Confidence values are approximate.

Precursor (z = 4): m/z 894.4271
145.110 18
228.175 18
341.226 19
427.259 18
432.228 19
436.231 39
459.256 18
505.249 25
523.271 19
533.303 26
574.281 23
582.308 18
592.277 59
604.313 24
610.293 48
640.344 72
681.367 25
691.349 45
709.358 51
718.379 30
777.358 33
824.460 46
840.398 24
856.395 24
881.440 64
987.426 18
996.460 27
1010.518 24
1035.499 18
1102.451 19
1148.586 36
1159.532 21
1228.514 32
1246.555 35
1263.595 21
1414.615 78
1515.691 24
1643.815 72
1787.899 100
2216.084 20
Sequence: (itraq4)-SGFSSVMM(ox)DGSLLEDAK(itraq4)TPASYDYNATVTGR
Match probability: 65%
Could also be: (itraq4)-SGFSSVM(ox)MDGSLLEDAK(itraq4)TPASYDYNATVTGR 35%
From protein: Fructose-1,6-bisphosphate aldolase (DN052_12450, A0A2W1K0W2)
Species: Acidithiobacillus ferrooxidans
Observed mass: 3573.679 Da
Peak annotations (best match): y15 (1787.899), y8 (881.440), b5-H2O (592.277), b6 (709.358), b5 (610.293), b6-H2O (691.349), b3 (436.231), y11 (1246.555), b11-H2O (1228.514), y7 (718.379), y9 (996.460), y5 (533.303), b4-H2O (505.249), a6 (681.367), b7 (840.398), y14 (1515.691), y10 (1159.532), y19 (2216.084), y8-H2O^2 (432.228), b4 (523.271), b9 (1102.451), b8 (987.426), whole tag (145.110)

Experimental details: The sample originates from Acidithiobacillus ferrooxidans ATCC 53993. Sample conditions: strain: ATCC 53993; material: cells; itraq mix: control (114), adapted to 100 mM CdSO4 (115), 60 min shock in 75 mM CdSO4 (116). Protease for the digest: trypsin. Tandem mass spectra were obtained on TripleTOF 5600.